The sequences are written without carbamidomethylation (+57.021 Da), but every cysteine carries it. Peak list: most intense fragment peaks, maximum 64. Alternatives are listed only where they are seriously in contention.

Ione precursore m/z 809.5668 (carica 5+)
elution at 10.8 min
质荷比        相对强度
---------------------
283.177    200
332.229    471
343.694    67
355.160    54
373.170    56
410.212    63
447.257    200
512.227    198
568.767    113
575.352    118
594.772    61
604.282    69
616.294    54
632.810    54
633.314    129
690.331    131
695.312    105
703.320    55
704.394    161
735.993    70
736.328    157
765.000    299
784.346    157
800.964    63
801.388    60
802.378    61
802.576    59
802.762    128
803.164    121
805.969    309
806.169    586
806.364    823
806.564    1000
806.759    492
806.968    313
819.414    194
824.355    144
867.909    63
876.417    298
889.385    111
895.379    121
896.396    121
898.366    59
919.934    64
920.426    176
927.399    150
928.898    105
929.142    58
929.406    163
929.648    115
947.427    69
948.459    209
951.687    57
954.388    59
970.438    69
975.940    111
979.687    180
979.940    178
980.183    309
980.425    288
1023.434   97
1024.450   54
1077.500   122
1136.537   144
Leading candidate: KDAENHEAQLKN[Deamidated]GSLDSPGKQDTEEDEEEDEKDKGK
Match probability: 0.90
Alternative assignments: none in contention
Modifications: deamidation on N12
Stretches of unproven order: K1-H6, G13-D16, P18-Q21, D22-E27, K34-K36
Explained peaks:
int(PGK)	283.18
y3+	332.23
y6-H2O++	343.69
int(DEK-H2O)	355.16
int(DEK)	373.17
y7++	410.21
y4+	447.26
b9++	512.23
b10++	568.77
y5+	575.35
y10-H2O++	594.77
b11++	632.81
b12++	690.33
b6+	695.31
y6+	704.39
y19+++	735.99
y19+++ isotope	736.33
y20+++	765.00
precursor-H2O^5	805.97
precursor-NH3^5	806.17
precursor-NH3^5 isotope	806.36
precursor-NH3^5 2nd isotope	806.56
precursor-NH3^5 3rd isotope	806.76
y7+	819.41
b7+	824.36
b16-NH3++	867.91
b16++	876.42
b8+	895.38
y15++	898.37
b17++	919.93
y25+++	927.40
y8+	948.46
b9+	1023.43
y9+	1077.50
b10+	1136.54

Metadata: Sample origin: Homo sapiens. Proteolysis: trypsin. The spectra were recorded with HCD fragmentation.